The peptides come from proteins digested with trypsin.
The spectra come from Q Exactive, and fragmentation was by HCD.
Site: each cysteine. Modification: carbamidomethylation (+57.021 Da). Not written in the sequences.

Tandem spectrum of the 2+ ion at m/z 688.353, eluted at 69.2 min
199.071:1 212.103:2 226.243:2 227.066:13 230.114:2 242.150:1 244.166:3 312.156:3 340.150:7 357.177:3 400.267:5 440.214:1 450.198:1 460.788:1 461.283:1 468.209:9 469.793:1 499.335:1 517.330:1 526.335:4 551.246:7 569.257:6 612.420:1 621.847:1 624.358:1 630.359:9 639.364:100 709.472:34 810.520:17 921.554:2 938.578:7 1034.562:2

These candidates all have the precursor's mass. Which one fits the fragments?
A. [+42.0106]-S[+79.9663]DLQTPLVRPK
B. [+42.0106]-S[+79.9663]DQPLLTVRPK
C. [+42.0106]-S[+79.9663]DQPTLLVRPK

A. The b and y ion matches total 9 for A, 4 for B and 5 for C.

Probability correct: 0.99
Peak labels: 639.36 [precursor-98^2]; 709.47 [y6]; 810.52 [y7]; 227.07 [b2-98]; 468.21 [b4-98]; 340.15 [b3-98]; 938.58 [y8]; 569.26 [b5-98]; 400.27 [y3]; 526.34 [y9^2]; 357.18 [internal-DLQ]; 244.17 [y2]; 921.55 [y8-17]; 212.10 [internal-QT-18]; 1034.56 [b9-98]; 230.11 [internal-QT]; 499.34 [y4]; 461.28 [y8-17^2]; 469.79 [y8^2]; 612.42 [y5]; 460.79 [y8-18^2]; 517.33 [y9-18^2]; 242.15 [internal-LQ]